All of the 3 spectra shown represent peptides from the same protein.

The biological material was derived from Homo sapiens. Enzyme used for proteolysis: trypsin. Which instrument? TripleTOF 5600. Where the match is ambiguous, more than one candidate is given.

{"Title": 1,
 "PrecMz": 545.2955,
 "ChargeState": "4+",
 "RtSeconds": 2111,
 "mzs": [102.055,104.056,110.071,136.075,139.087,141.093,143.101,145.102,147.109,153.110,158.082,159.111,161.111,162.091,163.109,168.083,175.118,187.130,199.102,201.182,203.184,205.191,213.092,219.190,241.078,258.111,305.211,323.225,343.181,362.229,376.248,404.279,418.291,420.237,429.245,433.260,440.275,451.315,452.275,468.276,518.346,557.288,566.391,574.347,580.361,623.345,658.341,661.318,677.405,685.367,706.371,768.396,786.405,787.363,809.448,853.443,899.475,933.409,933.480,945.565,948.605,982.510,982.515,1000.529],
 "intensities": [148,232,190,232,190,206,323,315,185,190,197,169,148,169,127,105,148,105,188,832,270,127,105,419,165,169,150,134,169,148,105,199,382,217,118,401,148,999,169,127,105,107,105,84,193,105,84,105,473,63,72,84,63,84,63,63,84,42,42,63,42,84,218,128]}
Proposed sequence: [+304.2054]-DHQTITIQEMPEK[+304.2054], probability 0.99
Peak identities:
| m/z | ion |
|---|---|
| 102.055 | imm(E) |
| 110.071 | imm(H) |
| 305.211 | cleaved tag |
| 343.181 | b3++ |
| 420.237 | b1 |
| 451.315 | y1 |
| 557.288 | b2 |
| 580.361 | y2 |
| 677.405 | y3 |
| 685.367 | b3 |
| 768.396 | b4-H2O |
| 786.405 | b4 |
| 899.475 | b5 |
| 982.515 | b6-H2O |
| 1000.529 | b6 |

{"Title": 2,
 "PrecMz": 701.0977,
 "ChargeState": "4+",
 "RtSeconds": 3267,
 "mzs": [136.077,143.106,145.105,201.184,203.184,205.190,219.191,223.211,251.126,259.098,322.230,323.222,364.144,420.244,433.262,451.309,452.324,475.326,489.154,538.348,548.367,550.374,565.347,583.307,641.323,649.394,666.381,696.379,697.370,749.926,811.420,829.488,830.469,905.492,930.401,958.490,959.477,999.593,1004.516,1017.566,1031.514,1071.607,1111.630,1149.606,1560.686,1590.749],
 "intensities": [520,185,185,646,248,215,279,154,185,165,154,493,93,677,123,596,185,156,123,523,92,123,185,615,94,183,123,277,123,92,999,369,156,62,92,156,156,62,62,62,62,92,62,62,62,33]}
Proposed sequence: [+304.2054]-DYLDFLDDEEDQGIYQSK[+304.2054], probability 0.99
Peak identities:
| m/z | ion |
|---|---|
| 136.077 | imm(Y) |
| 420.244 | b1 |
| 451.309 | y1 |
| 489.154 | int DDEE |
| 538.348 | y2 |
| 583.307 | b2 |
| 649.394 | y3-NH3 |
| 696.379 | b3 |
| 811.420 | b4 |
| 829.488 | y4 |
| 958.490 | b5 |
| 999.593 | y6 |

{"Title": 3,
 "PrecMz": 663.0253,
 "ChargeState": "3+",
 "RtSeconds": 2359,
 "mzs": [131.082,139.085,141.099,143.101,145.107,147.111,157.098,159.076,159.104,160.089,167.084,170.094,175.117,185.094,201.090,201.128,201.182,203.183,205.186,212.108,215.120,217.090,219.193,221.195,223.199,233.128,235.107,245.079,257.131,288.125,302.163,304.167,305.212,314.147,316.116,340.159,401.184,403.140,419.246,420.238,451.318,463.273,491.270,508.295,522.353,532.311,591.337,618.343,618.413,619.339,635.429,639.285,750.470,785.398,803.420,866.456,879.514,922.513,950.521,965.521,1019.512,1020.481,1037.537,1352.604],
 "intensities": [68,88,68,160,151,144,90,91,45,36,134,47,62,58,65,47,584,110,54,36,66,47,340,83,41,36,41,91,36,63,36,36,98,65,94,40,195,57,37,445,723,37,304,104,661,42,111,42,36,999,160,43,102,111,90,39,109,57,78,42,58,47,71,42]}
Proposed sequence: [+304.2054]-DAQPSFSAEDIAK[+304.2054], probability 0.99
Peak identities:
| m/z | ion |
|---|---|
| 131.082 | int SA-CO |
| 159.076 | int SA |
| 235.107 | int SF |
| 245.079 | int ED |
| 305.212 | cleaved tag |
| 316.116 | int AED |
| 420.238 | b1 |
| 451.318 | y1 |
| 463.273 | a2 |
| 491.270 | b2 |
| 522.353 | y2 |
| 591.337 | a3 |
| 618.413 | y3-NH3 |
| 619.339 | b3 |
| 635.429 | y3 |
| 750.470 | y4 |
| 785.398 | b5-H2O |
| 803.420 | b5 |
| 879.514 | y5 |
| 1019.512 | b7-H2O |
| 1020.481 | b7-NH3 |
| 1037.537 | b7 |
| 1352.604 | b10 |

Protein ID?
DNA replication licensing factor MCM3 (MCM3, P25205).

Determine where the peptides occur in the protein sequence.
DYLDFLDDEEDQGIYQSK (18-35), DHQTITIQEMPEK (195-207), DAQPSFSAEDIAK (271-283).

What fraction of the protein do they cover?
44/808 residues (5%).